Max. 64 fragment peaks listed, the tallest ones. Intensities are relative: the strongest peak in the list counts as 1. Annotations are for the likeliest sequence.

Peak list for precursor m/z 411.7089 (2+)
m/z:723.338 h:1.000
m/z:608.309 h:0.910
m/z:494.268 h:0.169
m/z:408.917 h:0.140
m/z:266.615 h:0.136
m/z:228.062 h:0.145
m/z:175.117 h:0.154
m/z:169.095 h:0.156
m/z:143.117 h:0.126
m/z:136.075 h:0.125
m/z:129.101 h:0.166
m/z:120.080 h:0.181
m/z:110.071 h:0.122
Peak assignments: 120.080 is immonium F, 175.117 is y(1), 494.268 is y(4), 608.309 is y(5), 723.338 is y(6)
Candidate: VDNTAFR (confident, 99%)
Elemental formula: C35H55N11O12; Theoretical neutral mass: 821.4032 Da; Cleavages seen: 4 of 6; Protein match: YrdC-like domain-containing protein (VC_1178, Q9KSS8); Neutral mass: 821.403 Da; Stretches of unproven order: T4-F6

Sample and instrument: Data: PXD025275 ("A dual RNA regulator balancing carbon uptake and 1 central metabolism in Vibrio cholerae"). Taxon: Vibrio cholerae O1 biovar El Tor str. N16961. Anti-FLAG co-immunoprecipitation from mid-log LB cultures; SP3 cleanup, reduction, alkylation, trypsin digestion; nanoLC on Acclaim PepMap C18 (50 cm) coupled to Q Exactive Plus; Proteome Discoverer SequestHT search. Sample details: material: cell lysate immunoprecipitate; genotype: wild type with SPA-tagged vcdP over-expression plasmid; treatment: anti-FLAG pull-down; medium: LB; time: mid-log phase. The digest was prepared with trypsin. Setup: Q Exactive Plus, HCD.